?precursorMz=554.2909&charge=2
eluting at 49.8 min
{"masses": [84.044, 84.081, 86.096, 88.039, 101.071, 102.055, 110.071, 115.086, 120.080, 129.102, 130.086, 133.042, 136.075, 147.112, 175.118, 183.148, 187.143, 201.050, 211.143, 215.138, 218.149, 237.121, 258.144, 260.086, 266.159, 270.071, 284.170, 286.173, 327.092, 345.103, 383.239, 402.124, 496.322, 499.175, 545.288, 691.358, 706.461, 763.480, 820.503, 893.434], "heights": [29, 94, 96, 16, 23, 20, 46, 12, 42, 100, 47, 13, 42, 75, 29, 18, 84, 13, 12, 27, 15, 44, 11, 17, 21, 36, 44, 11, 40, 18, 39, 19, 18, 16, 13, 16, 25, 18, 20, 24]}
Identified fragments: 147.112 (y1), 284.170 (y2), 383.239 (y3), 496.322 (y4), 706.461 (y6), 763.480 (y7), 820.503 (y8), 201.050 (b2), 345.103 (b4), 402.124 (b5), 499.175 (b6), 129.102 (y1-H2O), 130.086 (y1-NH3), 266.159 (y2-H2O), 270.071 (b3-H2O), 327.092 (b4-H2O), 260.086 (a3), 545.288 (p-H2O²⁺), 183.148 (internal-PL-CO), 211.143 (internal-PL), 84.081 (immonium K-NH3), 86.096 (immonium L/I), 88.039 (immonium D), 110.071 (immonium H)
Ranked matches:
1. (+27.99)-GDSGGPLIVHK (90%)
Mods: formylation on the N-terminus | Calculated monoisotopic mass: 1106.5720 Da | Bond coverage: 9 of 10 | Protein: Complement factor B (CFB, P00751) | Taxon: Homo sapiens | Precursor neutral mass: 1106.567 Da | Order not fixed by the main ion series: G1-D2

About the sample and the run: Organism: Homo sapiens. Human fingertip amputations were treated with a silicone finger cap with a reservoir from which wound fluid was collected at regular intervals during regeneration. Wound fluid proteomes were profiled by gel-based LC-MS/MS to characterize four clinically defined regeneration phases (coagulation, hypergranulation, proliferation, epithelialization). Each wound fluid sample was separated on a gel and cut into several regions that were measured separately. Recorded for this sample: material: wound fluid; clinical group: fingertip amputation wound; treatment: silicone finger cap. The digesting enzyme was trypsin. For these measurements the instrument was Q Exactive HF.